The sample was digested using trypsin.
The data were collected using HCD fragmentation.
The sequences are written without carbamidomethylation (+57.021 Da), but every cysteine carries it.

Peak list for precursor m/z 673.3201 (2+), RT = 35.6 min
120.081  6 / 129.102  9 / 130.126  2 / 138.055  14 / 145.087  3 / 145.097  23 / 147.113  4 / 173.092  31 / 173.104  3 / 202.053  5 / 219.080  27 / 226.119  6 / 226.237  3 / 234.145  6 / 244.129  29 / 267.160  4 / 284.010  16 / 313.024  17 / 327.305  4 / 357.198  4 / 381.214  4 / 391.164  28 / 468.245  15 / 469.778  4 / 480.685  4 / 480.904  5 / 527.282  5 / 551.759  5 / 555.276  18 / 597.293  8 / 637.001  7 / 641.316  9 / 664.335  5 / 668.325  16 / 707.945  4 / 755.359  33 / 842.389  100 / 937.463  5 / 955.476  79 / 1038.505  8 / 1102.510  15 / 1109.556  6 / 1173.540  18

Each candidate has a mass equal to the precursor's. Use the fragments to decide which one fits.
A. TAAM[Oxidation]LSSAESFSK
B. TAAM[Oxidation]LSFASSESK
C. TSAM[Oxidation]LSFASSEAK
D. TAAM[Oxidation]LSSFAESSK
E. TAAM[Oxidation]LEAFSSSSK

Option A.

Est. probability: 99%
Ions assigned: 147.113 is y_1; 234.145 is y_2; 381.214 is y_3; 468.245 is y_4; 597.293 is y_5; 668.325 is y_6; 755.359 is y_7; 842.389 is y_8; 955.476 is y_9; 1102.510 is y_10; 551.759 is y_10²⁺; 1173.540 is y_11; 173.092 is b_2; 244.129 is b_3; 391.164 is b_4; 129.102 is y_1-H2O; 937.463 is y_9-H2O; 1038.505 is y_10-CH4SO; 226.119 is b_3-H2O; 527.282 is b_6-CH4SO; 145.097 is a_2; 641.316 is p-CH4SO²⁺; 219.080 is int. AM[Oxidation]; 120.081 is immonium F